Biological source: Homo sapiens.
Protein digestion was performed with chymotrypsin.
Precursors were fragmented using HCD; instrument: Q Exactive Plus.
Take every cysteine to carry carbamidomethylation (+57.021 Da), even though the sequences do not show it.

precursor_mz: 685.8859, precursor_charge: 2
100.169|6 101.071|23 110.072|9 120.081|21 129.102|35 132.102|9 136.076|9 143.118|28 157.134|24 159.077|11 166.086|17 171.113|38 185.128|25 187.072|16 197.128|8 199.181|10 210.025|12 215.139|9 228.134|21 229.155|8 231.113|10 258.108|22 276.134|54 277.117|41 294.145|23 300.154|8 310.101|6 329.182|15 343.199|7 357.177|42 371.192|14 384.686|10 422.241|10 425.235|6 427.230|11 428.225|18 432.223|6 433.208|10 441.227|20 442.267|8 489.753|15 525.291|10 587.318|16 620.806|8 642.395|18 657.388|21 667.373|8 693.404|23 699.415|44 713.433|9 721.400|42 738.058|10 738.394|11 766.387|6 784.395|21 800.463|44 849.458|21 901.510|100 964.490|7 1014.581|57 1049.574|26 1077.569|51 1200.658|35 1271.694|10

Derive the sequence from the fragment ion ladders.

Converting the precursor at m/z 685.8859 (2+) to neutral mass gives 1369.757 Da.

y ions in order from the C-terminus, measured from water plus a proton (19.018):
y1 132.102: +113.084 = L/I
y(n) 642.395: +510.293 = a gap of unknown composition
y(n) 699.415: +57.020 = G
y(n) 800.463: +101.048 = T
y(n) 901.510: +101.047 = T
y(n) 1200.658: +299.148 = tentatively L/I + W, order unknown
y(n) 1271.694: +71.036 = A
Step from the last y ion to MH+: 99.07 = V

b series, N-terminal residue first, counted from a proton (1.007):
b2 171.113: +170.106 = tentatively A + V, or G + L/I, order unknown
b3 228.134: +57.021 = G
b4 357.177: +129.043 = E

b 357.177 plus y 901.510 differs from the neutral mass plus two protons by 113.08 = L/I

These singly charged ions give only part of the sequence: VAGELTTG[gap 510.293]L. Leu and Ile weigh the same, so both are written L.

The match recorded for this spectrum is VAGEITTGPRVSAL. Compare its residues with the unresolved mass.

The gap of 510.293 is PRVSA, calculated 510.291.
Whole peptide: calculated 1369.757 Da, measured 1369.757.

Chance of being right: 0.99
Identified fragments: y1 132.102, a2 143.118, b2 171.113, y2-H2O 185.128, b3 228.134, internal AGE 258.108, internal GEI 300.154, a4 329.182, b4 357.177, internal AGEI 371.192, y6 642.395, y7 699.415, y8 800.463, y9 901.510, y12 1200.658, y13 1271.694